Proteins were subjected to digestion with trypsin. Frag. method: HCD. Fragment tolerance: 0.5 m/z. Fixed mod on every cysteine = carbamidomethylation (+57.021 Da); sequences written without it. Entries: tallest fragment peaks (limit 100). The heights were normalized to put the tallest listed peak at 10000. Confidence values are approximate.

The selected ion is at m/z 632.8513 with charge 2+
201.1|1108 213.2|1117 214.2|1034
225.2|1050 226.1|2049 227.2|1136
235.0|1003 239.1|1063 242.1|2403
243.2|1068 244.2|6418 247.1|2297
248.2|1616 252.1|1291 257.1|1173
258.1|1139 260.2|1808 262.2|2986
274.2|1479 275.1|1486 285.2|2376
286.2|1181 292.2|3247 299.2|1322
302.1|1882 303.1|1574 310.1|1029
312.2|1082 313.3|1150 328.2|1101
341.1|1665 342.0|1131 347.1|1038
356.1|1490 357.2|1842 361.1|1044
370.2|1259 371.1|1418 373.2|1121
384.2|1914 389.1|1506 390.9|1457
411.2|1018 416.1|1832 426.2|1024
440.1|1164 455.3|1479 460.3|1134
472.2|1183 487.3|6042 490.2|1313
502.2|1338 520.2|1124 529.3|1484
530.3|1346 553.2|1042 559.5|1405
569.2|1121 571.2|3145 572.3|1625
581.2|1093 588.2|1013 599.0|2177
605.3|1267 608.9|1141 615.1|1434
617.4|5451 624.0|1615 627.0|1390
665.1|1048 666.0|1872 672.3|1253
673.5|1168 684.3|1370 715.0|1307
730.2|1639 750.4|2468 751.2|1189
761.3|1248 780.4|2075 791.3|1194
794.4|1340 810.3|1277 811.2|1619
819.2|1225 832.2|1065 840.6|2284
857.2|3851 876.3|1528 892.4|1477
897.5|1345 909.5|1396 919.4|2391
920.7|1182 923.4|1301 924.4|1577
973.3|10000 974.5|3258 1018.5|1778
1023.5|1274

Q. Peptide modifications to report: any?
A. Nope.

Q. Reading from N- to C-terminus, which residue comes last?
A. Lysine (K)

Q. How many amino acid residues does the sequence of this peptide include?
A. It has 11 residues.

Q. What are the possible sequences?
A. KYPGFSIDIPK 0.99

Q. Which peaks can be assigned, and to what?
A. 226.1 y2-H2O | 244.2 y2 | 274.2 b2-H2O | 275.1 b2-NH3 | 292.2 b2 | 357.2 y3 | 361.1 a3 | 371.1 b3-H2O | 389.1 b3 | 472.2 y4 | 487.3 y9^2 | 624.0 p-H2O^2 | 672.3 y6 | 973.3 y9 | 974.5 y9 isotope

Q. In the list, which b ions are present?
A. b2 and b3.